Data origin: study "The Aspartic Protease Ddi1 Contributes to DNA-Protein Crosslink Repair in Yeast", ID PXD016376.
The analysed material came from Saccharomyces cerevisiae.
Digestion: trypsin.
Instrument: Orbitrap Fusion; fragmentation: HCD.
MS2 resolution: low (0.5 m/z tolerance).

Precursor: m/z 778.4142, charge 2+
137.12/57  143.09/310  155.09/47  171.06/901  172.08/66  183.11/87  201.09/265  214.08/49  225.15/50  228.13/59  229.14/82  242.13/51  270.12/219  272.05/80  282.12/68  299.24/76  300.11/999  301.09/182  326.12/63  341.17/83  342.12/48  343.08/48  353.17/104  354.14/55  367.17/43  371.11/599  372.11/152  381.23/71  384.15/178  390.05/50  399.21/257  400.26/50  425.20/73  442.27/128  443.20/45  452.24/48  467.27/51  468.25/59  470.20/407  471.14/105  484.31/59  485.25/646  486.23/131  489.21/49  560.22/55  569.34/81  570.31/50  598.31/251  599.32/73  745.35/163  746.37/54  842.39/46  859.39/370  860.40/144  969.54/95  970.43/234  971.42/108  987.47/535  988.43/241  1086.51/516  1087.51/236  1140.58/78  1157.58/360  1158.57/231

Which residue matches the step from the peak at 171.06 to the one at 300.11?
The two peaks differ by 129.05; this matches glutamate (E), residue mass 129.04.

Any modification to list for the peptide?
Yes, the peptide has a heavy SILAC label on K14.

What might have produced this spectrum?
1. VAEVAVQNFITNDK(+8) (confidence 99%)

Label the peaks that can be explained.
155.09 [y1 +K(+8)], 270.12 [y2 +D], 384.15 [y3 +N], 485.25 [y4 +T], 598.31 [y5 +I], 745.35 [y6 +F], 859.39 [y7 +N], 987.47 [y8 +Q], 1086.51 [y9 +V], 1157.58 [y10 +A], 171.06 [b2 +VA], 300.11 [b3 +E], 399.21 [b4 +V], 470.20 [b5 +A], 569.34 [b6 +V], 137.12 [y1-H2O], 367.17 [y3-NH3], 467.27 [y4-H2O], 468.25 [y4-NH3], 842.39 [y7-NH3], 969.54 [y8-H2O], 970.43 [y8-NH3], 1140.58 [y10-NH3], 282.12 [b3-H2O], 381.23 [b4-H2O], 452.24 [b5-H2O], 143.09 [a2], 272.05 [a3], 371.11 [a4], 442.27 [a5], 400.26 [b4 iso1], 471.14 [b5 iso1], 486.23 [y4 iso1], 599.32 [y5 iso1], 746.37 [y6 iso1], 860.40 [y7 iso1], 971.42 [y8-NH3 iso1], 988.43 [y8 iso1], 1087.51 [y9 iso1], 1158.57 [y10 iso1]

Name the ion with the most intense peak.
The ion observed at m/z 300.11 is b3. It represents the first 3 residues (VAE), charge 1+.

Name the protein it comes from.
Eukaryotic peptide chain release factor subunit 1 (SUP45, P12385), residues 202 to 215.